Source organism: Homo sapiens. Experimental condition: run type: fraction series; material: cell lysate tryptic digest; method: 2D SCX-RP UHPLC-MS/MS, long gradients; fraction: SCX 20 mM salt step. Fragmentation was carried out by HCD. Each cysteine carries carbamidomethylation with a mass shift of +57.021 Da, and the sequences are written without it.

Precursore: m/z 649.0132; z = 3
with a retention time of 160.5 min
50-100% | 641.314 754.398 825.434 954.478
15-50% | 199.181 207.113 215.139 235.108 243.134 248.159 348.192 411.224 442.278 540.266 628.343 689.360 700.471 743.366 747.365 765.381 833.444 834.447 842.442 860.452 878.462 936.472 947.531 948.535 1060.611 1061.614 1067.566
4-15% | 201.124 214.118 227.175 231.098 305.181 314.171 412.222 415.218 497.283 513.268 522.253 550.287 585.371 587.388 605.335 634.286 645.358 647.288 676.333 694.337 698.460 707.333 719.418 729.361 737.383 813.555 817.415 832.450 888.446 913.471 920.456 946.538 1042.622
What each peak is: 248.159 is y2 +TK; 411.224 is y3 +Y; 540.266 is y4 +E; 641.314 is y5 +T; 754.398 is y6 +I; 825.434 is y7 +A; 954.478 is y8 +E; 1067.566 is y9 +I; 201.124 is b2 +LS; 694.337 is b6; 765.381 is b7 +A; 878.462 is b8 +L; 522.253 is y4-H2O; 936.472 is y8-H2O; 412.222 is b4-H2O; 513.268 is b5-H2O; 676.333 is b6-H2O; 747.365 is b7-H2O; 860.452 is b8-H2O; 737.383 is a7; 199.181 is int. LI-CO; 207.113 is int. YA-CO; 215.139 is int. IT; 227.175 is int. LI; 231.098 is int. TE; 235.108 is int. YA; 243.134 is int. IE; 314.171 is int. IEA; 348.192 is int. YAL; 415.218 is int. EAIT
Potential peptides:
1. LSQTTYALIEAITEYTK (confidence 99%)
Chemical formula: C88H141N19O30; Calculated mass: 1944.0092 Da; Source protein: Diablo IAP-binding mitochondrial protein (DIABLO, Q9NR28); Location: 89-105; Organism: Homo sapiens; Residues the ladder does not order: L1-S2, Q3-Y6, T16-K17